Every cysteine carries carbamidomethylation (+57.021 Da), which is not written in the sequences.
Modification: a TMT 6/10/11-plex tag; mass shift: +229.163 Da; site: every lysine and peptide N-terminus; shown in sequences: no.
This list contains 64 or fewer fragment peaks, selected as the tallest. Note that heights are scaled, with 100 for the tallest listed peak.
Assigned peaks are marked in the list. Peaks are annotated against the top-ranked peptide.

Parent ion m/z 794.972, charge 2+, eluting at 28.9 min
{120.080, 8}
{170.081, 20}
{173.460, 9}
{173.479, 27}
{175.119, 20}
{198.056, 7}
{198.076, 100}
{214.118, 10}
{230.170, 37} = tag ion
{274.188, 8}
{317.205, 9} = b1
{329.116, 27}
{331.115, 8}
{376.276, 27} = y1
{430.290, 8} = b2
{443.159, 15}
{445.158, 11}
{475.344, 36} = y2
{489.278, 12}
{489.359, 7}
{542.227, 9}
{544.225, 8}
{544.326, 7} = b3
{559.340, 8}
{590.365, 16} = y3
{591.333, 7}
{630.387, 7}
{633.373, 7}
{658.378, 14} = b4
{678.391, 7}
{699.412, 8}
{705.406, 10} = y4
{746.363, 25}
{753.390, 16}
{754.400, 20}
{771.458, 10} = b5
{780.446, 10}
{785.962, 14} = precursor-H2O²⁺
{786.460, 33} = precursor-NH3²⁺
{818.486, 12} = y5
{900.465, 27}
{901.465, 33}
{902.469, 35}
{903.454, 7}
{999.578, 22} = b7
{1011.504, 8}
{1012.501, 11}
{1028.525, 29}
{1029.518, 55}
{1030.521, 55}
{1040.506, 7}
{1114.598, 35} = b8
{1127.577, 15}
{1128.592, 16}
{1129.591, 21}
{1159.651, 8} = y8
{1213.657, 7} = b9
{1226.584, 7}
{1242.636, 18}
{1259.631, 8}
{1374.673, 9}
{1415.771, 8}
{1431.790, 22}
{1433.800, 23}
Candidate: SLNNIIDDVK (0.99)
Elemental formula: C64[13C]8H123N15[15N]2O22; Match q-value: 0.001; Protein's organism: Chlamydomonas reinhardtii; Order not shown by the fragments: none

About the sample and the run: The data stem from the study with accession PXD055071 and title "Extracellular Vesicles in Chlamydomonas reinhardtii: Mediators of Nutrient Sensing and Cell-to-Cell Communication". In terms of species, the sample is from Chlamydomonas reinhardtii. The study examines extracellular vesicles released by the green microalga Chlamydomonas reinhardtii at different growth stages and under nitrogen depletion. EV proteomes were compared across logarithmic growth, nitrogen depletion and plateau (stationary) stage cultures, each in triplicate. Experimental condition: material: extracellular vesicles from culture medium. Enzyme used for proteolysis: trypsin. MS2 spectra: HCD, acquired on Orbitrap Fusion.